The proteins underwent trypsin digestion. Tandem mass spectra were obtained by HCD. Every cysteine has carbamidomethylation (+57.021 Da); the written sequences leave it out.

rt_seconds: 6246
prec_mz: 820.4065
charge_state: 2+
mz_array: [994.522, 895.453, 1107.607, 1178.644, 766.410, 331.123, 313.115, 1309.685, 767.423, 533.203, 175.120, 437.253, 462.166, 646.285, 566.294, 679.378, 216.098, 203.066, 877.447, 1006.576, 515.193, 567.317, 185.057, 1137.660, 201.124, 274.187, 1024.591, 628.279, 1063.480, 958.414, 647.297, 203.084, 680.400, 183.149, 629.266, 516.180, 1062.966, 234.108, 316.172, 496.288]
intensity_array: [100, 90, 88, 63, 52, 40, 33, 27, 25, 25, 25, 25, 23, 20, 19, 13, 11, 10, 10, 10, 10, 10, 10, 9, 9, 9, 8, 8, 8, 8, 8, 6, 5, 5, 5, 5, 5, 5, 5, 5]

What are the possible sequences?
{"DSQMALVESLEYVR": "secure"}

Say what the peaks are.
| m/z | ion |
|---|---|
| 175.120 | y(1) |
| 185.057 | b(2)-H2O |
| 201.124 | SL internal |
| 203.066 | b(2) |
| 203.084 | MA internal |
| 216.098 | SQ internal |
| 274.187 | y(2) |
| 313.115 | b(3)-H2O |
| 316.172 | MAL internal |
| 331.123 | b(3) |
| 437.253 | y(3) |
| 462.166 | b(4) |
| 515.193 | b(5)-H2O |
| 516.180 | b(5)-NH3 |
| 533.203 | b(5) |
| 566.294 | y(4) |
| 628.279 | b(6)-H2O |
| 629.266 | b(6)-NH3 |
| 646.285 | b(6) |
| 679.378 | y(5) |
| 766.410 | y(6) |
| 877.447 | y(7)-H2O |
| 895.453 | y(7) |
| 994.522 | y(8) |
| 1107.607 | y(9) |
| 1178.644 | y(10) |
| 1309.685 | y(11) |